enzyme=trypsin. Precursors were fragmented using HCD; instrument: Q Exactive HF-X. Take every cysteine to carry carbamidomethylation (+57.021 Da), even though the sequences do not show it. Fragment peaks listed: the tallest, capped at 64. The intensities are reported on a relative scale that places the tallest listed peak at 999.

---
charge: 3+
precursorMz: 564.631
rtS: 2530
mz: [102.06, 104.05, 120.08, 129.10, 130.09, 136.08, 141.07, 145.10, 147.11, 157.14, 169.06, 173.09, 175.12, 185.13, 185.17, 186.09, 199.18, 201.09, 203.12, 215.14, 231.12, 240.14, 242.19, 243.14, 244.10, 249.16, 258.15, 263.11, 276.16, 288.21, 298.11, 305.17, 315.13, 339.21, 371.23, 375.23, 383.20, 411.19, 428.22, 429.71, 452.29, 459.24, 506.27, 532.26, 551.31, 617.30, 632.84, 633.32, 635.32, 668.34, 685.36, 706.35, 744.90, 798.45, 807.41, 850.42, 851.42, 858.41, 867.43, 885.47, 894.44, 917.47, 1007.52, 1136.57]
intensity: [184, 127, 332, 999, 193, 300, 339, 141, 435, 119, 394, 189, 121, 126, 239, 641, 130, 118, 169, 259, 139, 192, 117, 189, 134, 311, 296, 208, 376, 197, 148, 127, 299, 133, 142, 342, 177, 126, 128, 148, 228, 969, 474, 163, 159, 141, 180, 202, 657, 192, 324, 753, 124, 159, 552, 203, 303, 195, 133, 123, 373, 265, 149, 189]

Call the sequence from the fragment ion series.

Given a precursor m/z of 564.631 and a charge of 3+, the neutral mass equals 1690.871 Da.

With water plus a proton (19.018) as the starting point, the y ladder from the C-terminus reads:
y1 147.11: +128.09 = K
y2 276.16: +129.05 = E
y3 375.23: +99.07 = V
y4 506.27: +131.04 = M
y5 635.32: +129.05 = E
y6 706.35: +71.03 = A
y7 807.41: +101.06 = T
y8 894.44: +87.03 = S
y9 1007.52: +113.08 = L/I
y10 1136.57: +129.05 = E
From the last y ion to the intact peptide (MH+): 555.31 = an unassigned stretch

The b-ion series, read from the N-terminus, with a start of 1.007 (one proton):
b2 186.09: +185.08 = a gap that fits A + N, or G + Q (order open)
b3 315.13: +129.04 = E
b4 428.22: +113.09 = L/I
b6 685.36: +257.14 = a gap that fits E + K, or R + T (order open)
b7 798.45: +113.09 = L/I
b8 885.47: +87.02 = S

Between the cleavages of b 428.22 and y 1136.57, by the precursor mass: 128.10 = K

Combined: [gap 185.08]ELKELSTAEMVEK. These steps give only the mass of each gap. I and L are not distinguished.

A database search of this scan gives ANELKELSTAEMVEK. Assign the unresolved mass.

- AN: calculated 185.080, observed 185.08
The whole peptide comes to 1690.845 Da, against 1690.871 measured.

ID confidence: very high
Matched peaks:
imm E	102.06
imm M	104.05
y1-H2O	129.10
y1-NH3	130.09
internal TA-CO	145.10
y1	147.11
b2-NH3	169.06
internal TA	173.09
b2	186.09
internal AE	201.09
internal MV-CO	203.12
internal EL-CO	215.14
internal MV	231.12
internal LK	242.19
internal EL	243.14
internal NE	244.10
y2-H2O	258.15
y2	276.16
b3-NH3	298.11
b3	315.13
internal ELK	371.23
y3	375.23
b4-NH3	411.19
b4	428.22
y4	506.27
y5-H2O	617.30
y11++	632.84
y5	635.32
b6-NH3	668.34
b6	685.36
y6	706.35
y13-H2O++	744.90
b7	798.45
y7	807.41
b8	885.47
y8	894.44
y9	1007.52
y10	1136.57